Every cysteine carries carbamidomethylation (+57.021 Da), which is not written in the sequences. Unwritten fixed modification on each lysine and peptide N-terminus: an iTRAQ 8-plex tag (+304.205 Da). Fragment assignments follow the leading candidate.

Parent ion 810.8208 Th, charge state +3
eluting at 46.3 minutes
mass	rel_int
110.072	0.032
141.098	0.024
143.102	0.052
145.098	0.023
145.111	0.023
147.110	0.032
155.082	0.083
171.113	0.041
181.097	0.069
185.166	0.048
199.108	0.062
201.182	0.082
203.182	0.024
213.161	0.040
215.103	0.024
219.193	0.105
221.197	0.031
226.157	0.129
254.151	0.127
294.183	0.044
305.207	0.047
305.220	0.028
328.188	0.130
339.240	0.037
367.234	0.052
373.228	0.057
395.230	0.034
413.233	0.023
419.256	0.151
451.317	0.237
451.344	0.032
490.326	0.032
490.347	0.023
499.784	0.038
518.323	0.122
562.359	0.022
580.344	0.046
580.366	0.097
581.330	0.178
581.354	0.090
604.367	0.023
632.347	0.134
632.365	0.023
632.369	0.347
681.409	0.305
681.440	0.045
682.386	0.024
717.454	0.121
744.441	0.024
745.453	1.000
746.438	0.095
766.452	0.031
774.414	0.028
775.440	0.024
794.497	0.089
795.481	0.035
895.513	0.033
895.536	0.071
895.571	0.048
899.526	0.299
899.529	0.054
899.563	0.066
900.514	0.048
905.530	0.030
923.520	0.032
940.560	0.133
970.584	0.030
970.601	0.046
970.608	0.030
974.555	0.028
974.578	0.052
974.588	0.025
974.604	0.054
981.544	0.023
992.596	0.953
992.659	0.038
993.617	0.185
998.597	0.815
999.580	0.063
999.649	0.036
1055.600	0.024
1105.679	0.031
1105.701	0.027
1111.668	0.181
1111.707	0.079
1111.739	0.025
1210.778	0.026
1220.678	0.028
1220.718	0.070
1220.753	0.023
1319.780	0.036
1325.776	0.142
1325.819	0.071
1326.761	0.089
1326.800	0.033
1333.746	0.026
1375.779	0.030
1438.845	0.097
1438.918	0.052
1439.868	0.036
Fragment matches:
y1 +K: 451.317
y2 +E: 580.366
y3 +T: 681.409
y4 +L: 794.497
y5 +T: 895.536
y6 +P: 992.596
y7 +L: 1105.679
y8 +D: 1220.718
y9 +V: 1319.780
y11²⁺ +VI: 766.452
b1 +N: 419.256
b2 +V: 518.323
b3 +N: 632.365
b4 +L: 745.453
b6 +PG: 899.526
b7 +V: 998.597
b8 +I: 1111.668
b10 +VD: 1325.776
b11 +L: 1438.845
y2-H2O: 562.359
y6-H2O: 974.578
a2: 490.326
a3: 604.367
a4: 717.454
a7: 970.601
internal-PG: 155.082
internal-PT-CO: 171.113
internal-PT-H2O: 181.097
internal-VI-CO: 185.166
internal-PT: 199.108
internal-VI: 213.161
internal-VD: 215.103
internal-PGV: 254.151
internal-IVD: 328.188
internal-LPGV: 367.234
internal-PGVIVD: 581.330
Candidate: NVNLPGVIVDLPTLTEK (very strong, 99%)
Modifications: only the fixed ones; Elemental formula: C96[13C]14H188N26[15N]2O32; Monoisotopic mass: 2429.4355 Da; Mass error: +2.1 ppm; Cleavages seen: 15 of 16; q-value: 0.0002; Protein match: Pyruvate kinase (Ahy_A04g020321, A0A445DHF2); Protein positions: 174-190; Organism: Arachis hypogaea; Measured neutral mass: 2429.441 Da

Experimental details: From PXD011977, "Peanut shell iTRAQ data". Sample origin: Arachis hypogaea. For digestion, trypsin was used. Instrument of acquisition: TripleTOF 5600.